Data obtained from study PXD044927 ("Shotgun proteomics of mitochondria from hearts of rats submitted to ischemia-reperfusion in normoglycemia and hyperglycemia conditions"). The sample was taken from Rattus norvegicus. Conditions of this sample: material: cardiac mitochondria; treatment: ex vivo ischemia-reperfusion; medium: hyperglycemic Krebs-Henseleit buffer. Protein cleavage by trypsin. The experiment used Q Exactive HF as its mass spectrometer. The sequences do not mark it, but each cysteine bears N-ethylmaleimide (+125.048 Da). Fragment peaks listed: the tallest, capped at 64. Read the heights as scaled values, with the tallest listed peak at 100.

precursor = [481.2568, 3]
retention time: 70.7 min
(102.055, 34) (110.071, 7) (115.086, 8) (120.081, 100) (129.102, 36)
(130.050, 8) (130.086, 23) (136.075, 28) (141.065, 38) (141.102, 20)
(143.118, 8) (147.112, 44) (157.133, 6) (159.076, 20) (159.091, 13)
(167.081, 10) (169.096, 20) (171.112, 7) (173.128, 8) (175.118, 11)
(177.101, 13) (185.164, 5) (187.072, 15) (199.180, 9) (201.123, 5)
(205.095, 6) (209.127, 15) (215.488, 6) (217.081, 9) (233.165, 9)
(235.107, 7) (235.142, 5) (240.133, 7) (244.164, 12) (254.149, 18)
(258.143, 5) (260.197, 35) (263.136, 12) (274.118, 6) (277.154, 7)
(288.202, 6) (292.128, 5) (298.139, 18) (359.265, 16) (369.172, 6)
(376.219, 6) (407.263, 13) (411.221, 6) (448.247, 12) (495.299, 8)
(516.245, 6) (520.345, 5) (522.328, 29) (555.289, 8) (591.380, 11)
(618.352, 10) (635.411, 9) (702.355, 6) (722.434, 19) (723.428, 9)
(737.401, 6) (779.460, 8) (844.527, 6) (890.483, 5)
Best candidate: LGFSEEGSLYVLK
Confidence: 0.99
Modified residues: none
Chemical formula: C67H104N14O21
Calculated monoisotopic mass: 1440.7500 Da
Intensity explained: 49%
Backbone bonds with an ion: 8 of 12
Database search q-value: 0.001
Source protein: Calsequestrin-2 (Casq2, P51868)
Residues: 106-118
Organism: Rattus norvegicus
Stretches of unproven order: L1-G2, F3-E6
Ion assignments: 102.055 = imm E | 120.081 = imm F | 129.102 = y1-H2O | 130.086 = y1-NH3 | 136.075 = imm Y | 143.118 = a2 | 147.112 = y1 | 171.112 = b2 | 240.133 = int(GSL-H2O) | 258.143 = int(GSL) | 260.197 = y2 | 274.118 = int(GFS-H2O) | 292.128 = int(GFS) | 359.265 = y3 | 376.219 = int(LYV) | 516.245 = b5-H2O | 522.328 = y4 | 635.411 = y5 | 722.434 = y6 | 779.460 = y7 | 890.483 = y8-H2O